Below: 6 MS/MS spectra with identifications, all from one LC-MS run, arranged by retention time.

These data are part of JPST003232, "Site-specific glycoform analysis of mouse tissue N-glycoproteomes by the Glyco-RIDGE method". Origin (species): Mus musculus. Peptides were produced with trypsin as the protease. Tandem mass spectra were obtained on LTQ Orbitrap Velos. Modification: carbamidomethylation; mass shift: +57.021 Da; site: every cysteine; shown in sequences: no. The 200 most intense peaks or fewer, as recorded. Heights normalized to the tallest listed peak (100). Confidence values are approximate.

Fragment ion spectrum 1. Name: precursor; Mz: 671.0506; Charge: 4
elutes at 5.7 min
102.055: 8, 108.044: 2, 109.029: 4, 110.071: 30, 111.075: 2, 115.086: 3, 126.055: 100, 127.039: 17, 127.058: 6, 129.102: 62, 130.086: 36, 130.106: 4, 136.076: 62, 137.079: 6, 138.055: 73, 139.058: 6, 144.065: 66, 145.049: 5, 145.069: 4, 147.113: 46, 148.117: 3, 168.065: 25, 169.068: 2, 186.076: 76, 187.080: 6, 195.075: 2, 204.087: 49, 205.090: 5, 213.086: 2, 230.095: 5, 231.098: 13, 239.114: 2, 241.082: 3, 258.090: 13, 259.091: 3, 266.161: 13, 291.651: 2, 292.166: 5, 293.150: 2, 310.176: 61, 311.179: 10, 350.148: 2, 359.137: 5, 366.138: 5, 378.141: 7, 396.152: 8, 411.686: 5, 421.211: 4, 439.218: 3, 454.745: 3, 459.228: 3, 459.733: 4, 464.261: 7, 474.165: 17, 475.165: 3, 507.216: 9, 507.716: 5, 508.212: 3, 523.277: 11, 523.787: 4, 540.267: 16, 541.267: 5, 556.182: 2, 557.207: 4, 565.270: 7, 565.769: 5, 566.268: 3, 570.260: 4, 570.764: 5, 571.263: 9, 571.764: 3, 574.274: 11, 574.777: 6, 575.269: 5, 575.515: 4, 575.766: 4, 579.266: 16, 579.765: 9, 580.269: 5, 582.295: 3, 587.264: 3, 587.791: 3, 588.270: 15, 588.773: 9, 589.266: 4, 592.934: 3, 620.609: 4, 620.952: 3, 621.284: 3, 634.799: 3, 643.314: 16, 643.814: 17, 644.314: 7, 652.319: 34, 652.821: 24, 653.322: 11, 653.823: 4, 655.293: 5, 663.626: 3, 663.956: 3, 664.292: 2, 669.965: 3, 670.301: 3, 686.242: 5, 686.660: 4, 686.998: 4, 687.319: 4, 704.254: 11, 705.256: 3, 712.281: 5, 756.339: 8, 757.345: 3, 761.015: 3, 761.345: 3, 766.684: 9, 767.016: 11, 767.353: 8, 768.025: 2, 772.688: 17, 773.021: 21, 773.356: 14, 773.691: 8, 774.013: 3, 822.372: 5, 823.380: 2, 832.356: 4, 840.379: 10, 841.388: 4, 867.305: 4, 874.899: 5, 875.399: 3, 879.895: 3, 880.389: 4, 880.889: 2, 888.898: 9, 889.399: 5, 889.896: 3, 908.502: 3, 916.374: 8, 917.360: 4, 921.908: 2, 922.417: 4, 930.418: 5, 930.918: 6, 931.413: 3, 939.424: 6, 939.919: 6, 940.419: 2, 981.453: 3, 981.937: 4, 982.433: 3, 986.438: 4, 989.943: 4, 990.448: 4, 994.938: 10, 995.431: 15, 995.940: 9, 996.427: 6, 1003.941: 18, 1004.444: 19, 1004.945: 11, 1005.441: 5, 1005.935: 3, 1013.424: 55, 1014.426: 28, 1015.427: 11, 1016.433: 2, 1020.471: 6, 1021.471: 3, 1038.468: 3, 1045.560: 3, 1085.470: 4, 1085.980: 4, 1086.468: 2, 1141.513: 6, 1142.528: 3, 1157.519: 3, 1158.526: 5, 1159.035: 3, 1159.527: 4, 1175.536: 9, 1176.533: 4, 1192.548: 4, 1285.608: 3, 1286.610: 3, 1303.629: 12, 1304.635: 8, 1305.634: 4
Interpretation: EEHCRKPTHKPCTDTEYK + O-linked sugar of composition HexNAc1Hex1 (+365.132 Da) (site open), 90%
Interpreted peaks: y1 = 147.113; y2 = 310.176; y3 = 439.218; y4 = 540.267; y5 = 655.293; y6 = 756.339; y7 = 916.374; y8 = 1013.424; y8(2+) = 507.216; y9 = 1141.513; y9(2+) = 571.263; y16(3+) = 686.660; b3 = 396.152; b5 = 712.281; b6 = 840.379; b8 = 1038.468; b9 = 1175.536; b9(2+) = 588.270; b10 = 1303.629; b10(2+) = 652.319; b14(2+) = 888.898; b14(3+) = 592.934; b15(2+) = 939.424; b16(2+) = 1003.941; b17(2+) = 1085.470; y1-18 = 129.102; y1-17 = 130.086; y2-18 = 292.166; y3-18 = 421.211; b2-18 = 241.082; b3-18 = 378.141; b6-18 = 822.372; b6-18(2+) = 411.686; b8-18 = 1020.471; b9-18 = 1157.519; b9-18(2+) = 579.266; b10-18(2+) = 643.314; b14-18(2+) = 879.895; b14-17(2+) = 880.389; b15-18(2+) = 930.418; b16-18(2+) = 994.938; a1 = 102.055; a2 = 231.098; HexNAc fragment oxonium = 138.055; HexNAc fragment oxonium = 144.065; HexNAc-2H2O oxonium = 168.065; HexNAc-H2O oxonium = 186.076; HexNAc oxonium = 204.087; HexHexNAc oxonium = 366.138; Y0(3+) = 772.688; internal PC-28 = 230.095; internal TH = 239.114; internal PC = 258.090; internal HK = 266.161; internal PCT = 359.137; internal KPTH = 464.261; internal PCTD = 474.165; internal HCRK = 582.295; internal PCTDTE = 704.254; immonium H = 110.071; immonium Y = 136.076; immonium H+i = 111.075; y1-18+i = 130.106; immonium Y+i = 137.079; HexNAc fragment oxonium+i = 139.058; HexNAc fragment oxonium+i = 145.069; y1+i = 148.117; HexNAc-2H2O oxonium+i = 169.068; HexNAc-H2O oxonium+i = 187.080; HexNAc oxonium+i = 205.090; internal PC+i = 259.091; y2+i = 311.179; internal PCTD+i = 475.165; y8(2+)+i = 507.716; y4+i = 541.267; y9(2+)+i = 571.764; b9-18(2+)+i = 579.765; b9-18(2+)+2i = 580.269; b9(2+)+i = 588.773; b10-18(2+)+i = 643.814; b10-18(2+)+2i = 644.314; b10(2+)+i = 652.821; b10(2+)+2i = 653.322; b10(2+)+3i = 653.823; y16(3+)+i = 686.998; internal PCTDTE+i = 705.256; y6+i = 757.345; Y0(3+)+i = 773.021; Y0(3+)+2i = 773.356; Y0(3+)+3i = 773.691; b6-18+i = 823.380; b6+i = 841.388; b14-17(2+)+i = 880.889; b14(2+)+i = 889.399; b14(2+)+2i = 889.896; b15-18(2+)+i = 930.918; b15-18(2+)+2i = 931.413; b15(2+)+i = 939.919; b15(2+)+2i = 940.419; b16-18(2+)+i = 995.431; b16-18(2+)+2i = 995.940; b16(2+)+i = 1004.444; b16(2+)+2i = 1004.945; b16(2+)+3i = 1005.441; y8+i = 1014.426; y8+2i = 1015.427; y8+3i = 1016.433; b8-18+i = 1021.471; b17(2+)+i = 1085.980; b9+i = 1176.533; b10+i = 1304.635; b10+2i = 1305.634

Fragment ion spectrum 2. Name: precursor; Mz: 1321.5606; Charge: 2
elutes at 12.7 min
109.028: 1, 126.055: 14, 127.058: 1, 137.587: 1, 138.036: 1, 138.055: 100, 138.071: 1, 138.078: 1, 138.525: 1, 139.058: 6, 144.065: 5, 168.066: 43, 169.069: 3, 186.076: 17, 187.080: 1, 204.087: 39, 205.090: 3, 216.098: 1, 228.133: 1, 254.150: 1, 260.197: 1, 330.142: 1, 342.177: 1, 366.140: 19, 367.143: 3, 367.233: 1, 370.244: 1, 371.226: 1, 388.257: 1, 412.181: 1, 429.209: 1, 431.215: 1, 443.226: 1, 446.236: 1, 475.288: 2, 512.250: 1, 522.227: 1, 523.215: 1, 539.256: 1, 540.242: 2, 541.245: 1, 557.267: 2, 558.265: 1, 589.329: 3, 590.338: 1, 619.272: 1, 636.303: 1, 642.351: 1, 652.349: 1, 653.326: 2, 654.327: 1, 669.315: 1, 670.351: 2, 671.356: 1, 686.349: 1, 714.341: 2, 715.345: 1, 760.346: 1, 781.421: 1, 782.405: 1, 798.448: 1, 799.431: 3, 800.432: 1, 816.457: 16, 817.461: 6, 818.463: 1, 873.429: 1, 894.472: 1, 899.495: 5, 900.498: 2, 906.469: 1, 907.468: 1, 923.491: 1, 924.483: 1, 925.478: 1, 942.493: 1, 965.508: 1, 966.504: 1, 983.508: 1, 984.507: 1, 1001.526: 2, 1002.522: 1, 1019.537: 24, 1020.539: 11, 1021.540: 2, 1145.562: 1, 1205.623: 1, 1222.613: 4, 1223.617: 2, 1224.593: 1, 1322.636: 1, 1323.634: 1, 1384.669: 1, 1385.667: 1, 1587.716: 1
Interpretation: LN(+1825.66)NSQIK, 90%
Mods: an N-glycan of composition HexNAc5Hex5 on N2 | Share of listed intensity explained: 82% | Bond coverage: 4 of 6
Interpreted peaks: y4 = 475.288; y5 = 589.329; b5 = 557.267; b6 = 670.351; y3-18 = 370.244; b5-18 = 539.256; b5-17 = 540.242; b6-17 = 653.326; HexNAc fragment oxonium = 138.055; HexNAc fragment oxonium = 144.065; HexNAc-2H2O oxonium = 168.066; HexNAc-H2O oxonium = 186.076; HexNAc oxonium = 204.087; HexHexNAc oxonium = 366.140; Y0 = 816.457; Y1 = 1019.537; Y2 = 1222.613; internal SQ = 216.098; internal NSQ = 330.142; internal NSQI = 443.226; HexNAc-2H2O oxonium+i = 169.069; HexNAc-H2O oxonium+i = 187.080; HexNAc oxonium+i = 205.090; HexHexNAc oxonium+i = 367.143; b5-17+i = 541.245; b5+i = 558.265; y5+i = 590.338; b6-17+i = 654.327; b6+i = 671.356; Y0+i = 817.461; Y0+2i = 818.463; Y1+i = 1020.539; Y1+2i = 1021.540; Y2+i = 1223.617

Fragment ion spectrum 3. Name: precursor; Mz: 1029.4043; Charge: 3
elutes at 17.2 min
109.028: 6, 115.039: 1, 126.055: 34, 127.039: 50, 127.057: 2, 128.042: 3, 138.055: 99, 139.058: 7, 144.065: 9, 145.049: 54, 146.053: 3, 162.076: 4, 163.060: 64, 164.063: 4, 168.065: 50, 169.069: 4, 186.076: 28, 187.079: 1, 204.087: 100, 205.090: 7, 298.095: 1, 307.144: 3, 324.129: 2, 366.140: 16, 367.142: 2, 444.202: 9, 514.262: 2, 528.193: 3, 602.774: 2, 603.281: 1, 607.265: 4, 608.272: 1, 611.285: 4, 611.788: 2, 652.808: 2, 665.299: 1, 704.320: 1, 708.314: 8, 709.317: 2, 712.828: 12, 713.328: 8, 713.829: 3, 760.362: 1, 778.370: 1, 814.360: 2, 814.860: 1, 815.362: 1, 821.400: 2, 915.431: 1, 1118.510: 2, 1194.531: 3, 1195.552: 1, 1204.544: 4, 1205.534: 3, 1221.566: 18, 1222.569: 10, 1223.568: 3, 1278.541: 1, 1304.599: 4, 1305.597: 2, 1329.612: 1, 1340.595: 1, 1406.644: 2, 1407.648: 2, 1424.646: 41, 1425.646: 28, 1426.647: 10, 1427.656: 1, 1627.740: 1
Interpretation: ASQN(+1864.63)ITYHCK, 90%
Mods: an N-glycan of composition HexNAc2Hex9 on N4 | Share of listed intensity explained: 66% | Bond coverage: 5 of 9
Interpreted peaks: y2 = 307.144; y3 = 444.202; y4 = 607.265; y5 = 708.314; y6 = 821.400; b5 = 514.262; b7 = 778.370; b8 = 915.431; b7-18 = 760.362; HexNAc fragment oxonium = 138.055; HexNAc fragment oxonium = 144.065; HexNAc-2H2O oxonium = 168.065; HexNAc-H2O oxonium = 186.076; HexNAc oxonium = 204.087; HexHexNAc oxonium = 366.140; Hex2HexNAc oxonium = 528.193; Y0(2+) = 611.285; Y1(2+) = 712.828; Y2(2+) = 814.360; Y0 = 1221.566; Y1 = 1424.646; Y2 = 1627.740; internal HC = 298.095; HexNAc fragment oxonium+i = 139.058; HexNAc-2H2O oxonium+i = 169.069; HexNAc-H2O oxonium+i = 187.079; HexNAc oxonium+i = 205.090; HexHexNAc oxonium+i = 367.142; y4+i = 608.272; Y0(2+)+i = 611.788; y5+i = 709.317; Y1(2+)+i = 713.328; Y1(2+)+2i = 713.829; Y2(2+)+i = 814.860; Y2(2+)+2i = 815.362; Y0+i = 1222.569; Y0+2i = 1223.568; Y1+i = 1425.646; Y1+2i = 1426.647; Y1+3i = 1427.656

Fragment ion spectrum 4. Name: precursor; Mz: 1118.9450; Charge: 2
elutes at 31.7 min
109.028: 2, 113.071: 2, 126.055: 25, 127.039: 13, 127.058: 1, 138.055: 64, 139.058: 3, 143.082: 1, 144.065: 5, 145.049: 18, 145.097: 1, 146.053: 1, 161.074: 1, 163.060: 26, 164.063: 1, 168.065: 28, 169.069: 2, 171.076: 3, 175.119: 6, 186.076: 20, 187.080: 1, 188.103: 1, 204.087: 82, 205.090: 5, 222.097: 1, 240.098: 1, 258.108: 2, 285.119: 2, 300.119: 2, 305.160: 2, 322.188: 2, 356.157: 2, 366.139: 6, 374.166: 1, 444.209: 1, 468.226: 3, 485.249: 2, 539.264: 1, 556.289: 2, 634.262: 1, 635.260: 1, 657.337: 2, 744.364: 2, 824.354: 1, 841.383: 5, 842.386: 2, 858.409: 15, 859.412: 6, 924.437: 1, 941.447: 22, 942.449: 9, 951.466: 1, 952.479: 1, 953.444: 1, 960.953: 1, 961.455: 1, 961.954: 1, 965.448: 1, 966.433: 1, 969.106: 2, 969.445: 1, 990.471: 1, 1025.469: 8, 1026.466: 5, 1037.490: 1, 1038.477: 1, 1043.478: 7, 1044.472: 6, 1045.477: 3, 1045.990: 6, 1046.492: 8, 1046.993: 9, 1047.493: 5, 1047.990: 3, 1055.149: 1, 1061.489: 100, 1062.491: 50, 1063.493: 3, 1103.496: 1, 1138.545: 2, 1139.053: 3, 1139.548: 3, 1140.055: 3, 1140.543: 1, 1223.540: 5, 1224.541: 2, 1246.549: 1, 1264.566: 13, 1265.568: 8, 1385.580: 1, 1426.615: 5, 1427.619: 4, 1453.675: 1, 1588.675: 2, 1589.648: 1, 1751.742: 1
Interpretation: N(+1378.48)STAYFR, 90%
Mods: an N-glycan of composition HexNAc2Hex6 on N1 | Share of listed intensity explained: 64% | Bond coverage: 6 of 6
Interpreted peaks: y1 = 175.119; y2 = 322.188; y3 = 485.249; y4 = 556.289; y5 = 657.337; y6 = 744.364; y2-17 = 305.160; y3-17 = 468.226; b3-18 = 285.119; b4-18 = 356.157; HexNAc fragment oxonium = 138.055; HexNAc fragment oxonium = 144.065; HexNAc-2H2O oxonium = 168.065; HexNAc-H2O oxonium = 186.076; HexNAc oxonium = 204.087; HexHexNAc oxonium = 366.139; Y0 = 858.409; Y1 = 1061.489; Y2 = 1264.566; Y3 = 1426.615; Y4 = 1588.675; HexNAc fragment oxonium+i = 139.058; HexNAc-2H2O oxonium+i = 169.069; HexNAc-H2O oxonium+i = 187.080; HexNAc oxonium+i = 205.090; Y0+i = 859.412; Y1+i = 1062.491; Y1+2i = 1063.493; Y2+i = 1265.568; Y3+i = 1427.619

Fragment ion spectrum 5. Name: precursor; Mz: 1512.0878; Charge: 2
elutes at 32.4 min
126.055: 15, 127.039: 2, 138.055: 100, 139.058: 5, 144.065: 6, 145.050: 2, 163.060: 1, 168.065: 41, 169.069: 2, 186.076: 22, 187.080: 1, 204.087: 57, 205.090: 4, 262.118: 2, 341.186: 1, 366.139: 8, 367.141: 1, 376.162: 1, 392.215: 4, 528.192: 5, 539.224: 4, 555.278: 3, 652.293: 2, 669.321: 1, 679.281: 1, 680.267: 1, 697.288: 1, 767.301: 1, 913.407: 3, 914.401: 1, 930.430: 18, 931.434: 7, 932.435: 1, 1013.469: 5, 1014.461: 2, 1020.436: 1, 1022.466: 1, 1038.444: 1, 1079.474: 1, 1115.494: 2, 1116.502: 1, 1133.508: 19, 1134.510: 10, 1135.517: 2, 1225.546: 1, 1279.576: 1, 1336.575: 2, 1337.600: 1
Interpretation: NFN(+2092.75)YSASK, 90%
Mods: an N-glycan of composition HexNAc4Hex7Fuc1 on N3 | Share of listed intensity explained: 88% | Bond coverage: 4 of 7
Interpreted peaks: y4 = 392.215; y5 = 555.278; y6 = 669.321; b2 = 262.118; b3 = 376.162; b4 = 539.224; b6 = 697.288; y6-17 = 652.293; b6-18 = 679.281; b6-17 = 680.267; HexNAc fragment oxonium = 138.055; HexNAc fragment oxonium = 144.065; HexNAc-2H2O oxonium = 168.065; HexNAc-H2O oxonium = 186.076; HexNAc oxonium = 204.087; HexHexNAc oxonium = 366.139; Hex2HexNAc oxonium = 528.192; Y0 = 930.430; Y1 = 1133.508; Y1+Fuc = 1279.576; HexNAc fragment oxonium+i = 139.058; HexNAc-2H2O oxonium+i = 169.069; HexNAc-H2O oxonium+i = 187.080; HexNAc oxonium+i = 205.090; HexHexNAc oxonium+i = 367.141; Y0+i = 931.434; Y0+2i = 932.435; Y1+i = 1134.510; Y1+2i = 1135.517

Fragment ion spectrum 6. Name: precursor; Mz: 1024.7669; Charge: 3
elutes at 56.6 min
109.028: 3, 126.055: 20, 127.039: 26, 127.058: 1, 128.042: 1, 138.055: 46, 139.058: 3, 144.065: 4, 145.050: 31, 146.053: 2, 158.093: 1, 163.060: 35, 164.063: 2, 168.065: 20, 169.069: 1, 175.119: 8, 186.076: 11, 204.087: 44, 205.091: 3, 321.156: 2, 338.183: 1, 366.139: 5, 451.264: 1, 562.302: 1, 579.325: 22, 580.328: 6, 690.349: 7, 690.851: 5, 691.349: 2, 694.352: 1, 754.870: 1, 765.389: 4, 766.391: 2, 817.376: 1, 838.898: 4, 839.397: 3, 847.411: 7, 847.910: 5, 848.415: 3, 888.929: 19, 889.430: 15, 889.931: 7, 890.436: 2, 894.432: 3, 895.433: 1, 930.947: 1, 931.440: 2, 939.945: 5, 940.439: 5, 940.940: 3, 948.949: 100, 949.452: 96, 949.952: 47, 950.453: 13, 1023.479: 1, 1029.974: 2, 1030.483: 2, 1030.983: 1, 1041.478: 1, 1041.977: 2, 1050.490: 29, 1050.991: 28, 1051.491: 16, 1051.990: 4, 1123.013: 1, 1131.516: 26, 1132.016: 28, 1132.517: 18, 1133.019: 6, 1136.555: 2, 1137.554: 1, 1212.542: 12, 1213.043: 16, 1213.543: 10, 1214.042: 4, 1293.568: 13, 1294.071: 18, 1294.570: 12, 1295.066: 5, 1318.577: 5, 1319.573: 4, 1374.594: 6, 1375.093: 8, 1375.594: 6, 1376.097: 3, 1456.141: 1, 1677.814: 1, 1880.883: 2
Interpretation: AN(+1378.48)ESRLEEADQLYR, 90%
Mods: an N-glycan of composition HexNAc2Hex6 on N2 | Share of listed intensity explained: 75% | Bond coverage: 9 of 13
Interpreted peaks: y1 = 175.119; y2 = 338.183; y4 = 579.325; y5 = 694.352; y6 = 765.389; y7 = 894.432; y9 = 1136.555; y11(2+) = 690.349; y12(2+) = 754.870; y2-17 = 321.156; y4-17 = 562.302; HexNAc fragment oxonium = 138.055; HexNAc fragment oxonium = 144.065; HexNAc-2H2O oxonium = 168.065; HexNAc-H2O oxonium = 186.076; HexNAc oxonium = 204.087; HexHexNAc oxonium = 366.139; Y0(2+) = 847.411; Y1(2+) = 948.949; Y2(2+) = 1050.490; Y3(2+) = 1131.516; Y4(2+) = 1212.542; Y5(2+) = 1293.568; HexNAc fragment oxonium+i = 139.058; HexNAc-2H2O oxonium+i = 169.069; HexNAc oxonium+i = 205.091; y4+i = 580.328; y11(2+)+i = 690.851; y11(2+)+2i = 691.349; y6+i = 766.391; Y0(2+)+i = 847.910; Y0(2+)+2i = 848.415; y7+i = 895.433; Y1(2+)+i = 949.452; Y1(2+)+2i = 949.952; Y1(2+)+3i = 950.453; Y2(2+)+i = 1050.991; Y2(2+)+2i = 1051.491; Y2(2+)+3i = 1051.990; Y3(2+)+i = 1132.016; Y3(2+)+2i = 1132.517; Y3(2+)+3i = 1133.019; y9+i = 1137.554; Y4(2+)+i = 1213.043; Y4(2+)+2i = 1213.543; Y4(2+)+3i = 1214.042; Y5(2+)+i = 1294.071; Y5(2+)+2i = 1294.570; Y5(2+)+3i = 1295.066